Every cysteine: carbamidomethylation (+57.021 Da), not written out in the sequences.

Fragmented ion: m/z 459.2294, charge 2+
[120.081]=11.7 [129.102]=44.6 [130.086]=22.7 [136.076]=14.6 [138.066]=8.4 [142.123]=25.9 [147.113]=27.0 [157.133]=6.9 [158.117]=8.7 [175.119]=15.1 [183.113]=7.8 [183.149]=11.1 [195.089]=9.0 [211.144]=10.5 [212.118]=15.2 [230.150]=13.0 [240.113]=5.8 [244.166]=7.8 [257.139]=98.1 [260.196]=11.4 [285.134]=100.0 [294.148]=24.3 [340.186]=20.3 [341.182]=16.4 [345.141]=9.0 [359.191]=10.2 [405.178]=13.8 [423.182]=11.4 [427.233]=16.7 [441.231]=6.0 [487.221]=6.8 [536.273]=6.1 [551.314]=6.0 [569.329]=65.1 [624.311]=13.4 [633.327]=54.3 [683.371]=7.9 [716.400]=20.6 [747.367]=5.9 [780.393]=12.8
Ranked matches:
1. HFPIEM(+15.99)K (99%)
Formula: C42H64N10O11S
Intensity explained: 75%
Cleavages seen: 5 of 6
Protein match: Exonuclease 3'-5' domain-containing protein 2 (EXD2, Q9NVH0)
Residues: 442-448
Protein's organism: Homo sapiens
Measured neutral mass: 916.444 Da
Residues whose order the peaks leave open: I4-E5
Fragment matches:
120.081  imm(F)
129.102  y1-H2O
130.086  y1-NH3
147.113  y1
183.149  int PI-CO
211.144  int PI
230.150  y2-CH4SO
257.139  a2
285.134  b2
294.148  y2
340.186  int PIE
359.191  y3-CH4SO
405.178  y3-H2O
427.233  p-CH4SO^2
487.221  int PIEM(+15.99)
536.273  y4
569.329  y5-CH4SO
624.311  b5
633.327  y5
716.400  y6-CH4SO
780.393  y6

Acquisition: Origin (species): Homo sapiens. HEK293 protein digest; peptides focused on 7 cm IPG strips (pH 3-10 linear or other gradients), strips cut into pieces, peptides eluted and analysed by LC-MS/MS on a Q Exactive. Sample conditions: run type: fraction series; strain: HEK293; material: cells; dose: 250 µg peptide; fraction: 05. The protease used was trypsin. Fragment ions were generated by HCD.